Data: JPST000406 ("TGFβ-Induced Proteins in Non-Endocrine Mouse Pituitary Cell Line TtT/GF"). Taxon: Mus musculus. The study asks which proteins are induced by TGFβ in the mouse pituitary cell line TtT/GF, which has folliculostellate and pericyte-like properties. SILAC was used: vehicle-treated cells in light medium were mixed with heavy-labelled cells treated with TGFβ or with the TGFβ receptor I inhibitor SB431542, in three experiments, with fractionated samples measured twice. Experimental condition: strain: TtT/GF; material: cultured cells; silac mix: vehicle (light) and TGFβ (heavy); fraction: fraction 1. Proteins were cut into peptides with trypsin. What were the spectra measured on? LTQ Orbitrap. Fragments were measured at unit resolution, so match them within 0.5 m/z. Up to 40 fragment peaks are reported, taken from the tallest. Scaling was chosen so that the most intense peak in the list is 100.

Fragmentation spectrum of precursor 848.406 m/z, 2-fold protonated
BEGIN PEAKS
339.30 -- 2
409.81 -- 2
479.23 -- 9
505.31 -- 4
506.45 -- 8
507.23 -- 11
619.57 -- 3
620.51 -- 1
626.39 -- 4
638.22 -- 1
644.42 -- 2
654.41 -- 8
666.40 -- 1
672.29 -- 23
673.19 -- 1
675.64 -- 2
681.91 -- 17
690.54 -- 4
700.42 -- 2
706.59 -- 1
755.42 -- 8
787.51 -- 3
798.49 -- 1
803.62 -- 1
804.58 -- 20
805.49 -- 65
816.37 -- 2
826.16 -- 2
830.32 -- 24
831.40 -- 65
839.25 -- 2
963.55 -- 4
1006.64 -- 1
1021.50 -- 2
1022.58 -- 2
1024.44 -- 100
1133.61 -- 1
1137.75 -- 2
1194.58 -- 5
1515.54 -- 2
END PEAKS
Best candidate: ADFPAGIPEC(+57.02)GTDALR(+6.02) (confidence 0.99)
Molecular formula: C66[13C]6H112N20O25S; Calculated monoisotopic mass: 1694.8029 Da; Share of listed intensity explained: 40%; Bonds covered: 5 of 15; From protein: Valine--tRNA ligase (Vars1, Q9Z1Q9); Protein positions: 907-922; Species: Mus musculus; Neutral mass: 1694.797 Da; Order taken from the database: A1-D2, P4-A5, G6-I7, P8-L15
Fragment ions: 654.41 -> b7-H2O+; 672.29 -> b7+; 673.19 -> b7+ M+1; 681.91 -> y13++; 755.42 -> y14++; 839.25 -> prec-H2O++; 1024.44 -> y9+; 1194.58 -> y11+; 1515.54 -> b15+